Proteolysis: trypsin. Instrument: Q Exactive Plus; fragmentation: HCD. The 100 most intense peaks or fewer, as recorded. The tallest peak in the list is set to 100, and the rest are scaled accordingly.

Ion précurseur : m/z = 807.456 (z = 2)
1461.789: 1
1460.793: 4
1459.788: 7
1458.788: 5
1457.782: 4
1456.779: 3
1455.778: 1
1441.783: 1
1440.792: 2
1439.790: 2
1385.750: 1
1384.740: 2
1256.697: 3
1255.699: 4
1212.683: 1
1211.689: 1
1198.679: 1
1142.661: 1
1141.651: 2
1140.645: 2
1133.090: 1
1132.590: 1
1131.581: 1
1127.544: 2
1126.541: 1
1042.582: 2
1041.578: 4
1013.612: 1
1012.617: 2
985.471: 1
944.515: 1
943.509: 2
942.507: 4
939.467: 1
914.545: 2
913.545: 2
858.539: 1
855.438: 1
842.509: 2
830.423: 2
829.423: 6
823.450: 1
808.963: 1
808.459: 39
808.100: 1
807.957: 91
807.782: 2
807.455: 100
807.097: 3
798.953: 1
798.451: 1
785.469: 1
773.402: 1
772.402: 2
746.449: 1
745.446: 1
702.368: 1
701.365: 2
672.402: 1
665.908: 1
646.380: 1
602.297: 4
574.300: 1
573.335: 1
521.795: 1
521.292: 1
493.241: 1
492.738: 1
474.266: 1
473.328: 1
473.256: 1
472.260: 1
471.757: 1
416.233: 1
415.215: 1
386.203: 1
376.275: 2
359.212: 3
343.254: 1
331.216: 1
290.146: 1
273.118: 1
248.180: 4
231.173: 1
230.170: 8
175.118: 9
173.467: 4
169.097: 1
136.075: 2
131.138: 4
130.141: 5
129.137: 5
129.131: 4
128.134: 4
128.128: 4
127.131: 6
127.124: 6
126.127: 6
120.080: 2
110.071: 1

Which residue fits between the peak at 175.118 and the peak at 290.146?
The gap amounts to 115.028; the matching residue is aspartate (D) at residue mass 115.027.

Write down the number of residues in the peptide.
The peptide is 14 residues long.

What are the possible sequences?
(+229.16)-EGGEVAGIVVALDR
Confidence: high

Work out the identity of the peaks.
807.455 [precursor²⁺]; 807.957 [precursor²⁺ iso1]; 808.459 [precursor²⁺ iso2]; 175.118 [y1]; 230.170 [intact tag]; 127.131 [reporter]; 126.127 [reporter]; 127.124 [reporter]; 829.423 [b7]; 130.141 [reporter]; 129.137 [reporter]; 942.507 [b8]; 129.131 [reporter]; 1255.699 [y13]; 128.134 [reporter]; 131.138 [reporter]; 128.128 [reporter]; 1041.578 [b9]; 602.297 [b4]; 359.212 [b1]; 1256.697 [y13 iso1]; 701.365 [b5]; 943.509 [b8 iso1]; 913.545 [y9]; 1439.790 [b13]; 772.402 [b6]; 1042.582 [b9 iso1]; 1140.645 [b10]; 1440.792 [b13 iso1]; 830.423 [b7 iso1]; 1141.651 [b10 iso1]; 842.509 [y8]; 1012.617 [y10]; 914.545 [y9 iso1]; 798.451 [precursor-H2O²⁺]; 798.953 [precursor-H2O²⁺ iso1]; 808.963 [precursor²⁺ iso3]; 331.216 [a1]; 474.266 [y4]; 273.118 [y2-NH3]; 574.300 [a4]; 1211.689 [b11]; 1441.783 [b13 iso2]; 773.402 [b6 iso1]; 944.515 [b8 iso2]; 1142.661 [b10 iso2]; 1212.683 [b11 iso1]; 386.203 [y3-NH3]; 702.368 [b5 iso1]; 231.173 [intact tag iso1]; 1198.679 [y12]; 290.146 [y2]; 573.335 [y5]; 1013.612 [y10 iso1]; 473.256 [b3]; 672.402 [y6]; 416.233 [b2]

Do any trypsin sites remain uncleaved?
No missed sites.

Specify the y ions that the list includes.
y1, y2, y4, y5, y6, y8, y9, y10, y12 and y13.

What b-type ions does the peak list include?
b1, b2, b3, b4, b5, b6, b7, b8, b9, b10, b11 and b13.

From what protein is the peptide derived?
Orotate phosphoribosyltransferase (CTHT_0029650, G0S8F0, Chaetomium thermophilum), residues 155 to 168.